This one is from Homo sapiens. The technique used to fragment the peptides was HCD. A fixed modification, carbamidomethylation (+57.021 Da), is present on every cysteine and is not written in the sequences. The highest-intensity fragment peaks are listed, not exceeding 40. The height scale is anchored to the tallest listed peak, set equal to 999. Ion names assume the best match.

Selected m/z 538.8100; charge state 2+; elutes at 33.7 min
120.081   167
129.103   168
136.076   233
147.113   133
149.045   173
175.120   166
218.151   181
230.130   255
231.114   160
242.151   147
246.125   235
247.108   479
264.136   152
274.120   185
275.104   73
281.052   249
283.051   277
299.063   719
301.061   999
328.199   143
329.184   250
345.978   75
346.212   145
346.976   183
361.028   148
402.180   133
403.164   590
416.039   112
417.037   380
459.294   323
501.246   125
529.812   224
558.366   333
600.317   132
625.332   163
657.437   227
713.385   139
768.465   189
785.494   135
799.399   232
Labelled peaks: 147.113 [y1 +K], 218.151 [y2 +A], 346.212 [y3 +Q], 459.294 [y4 +I], 558.366 [y5 +V], 657.437 [y6 +V], 785.494 [y7 +Q], 129.103 [y1-H2O], 328.199 [y3-H2O], 329.184 [y3-NH3], 768.465 [y7-NH3], 274.120 [b2-H2O], 275.104 [b2-NH3], 402.180 [b3-H2O], 403.164 [b3-NH3], 501.246 [b4-H2O], 600.317 [b5-H2O], 264.136 [a2], 529.812 [p-H2O²⁺], 242.151 [internal-IQ], 136.076 [immonium Y]
Rank 1: QYQVVIQAK
Certainty: confident, 99%
Runners-up: nothing close
PTMs: none; Chemical formula: C49H81N13O14; Calculated monoisotopic mass: 1075.6026 Da; Bonds covered: 7 of 8; Neutral mass: 1075.605 Da; Stretches of unproven order: Q1-Y2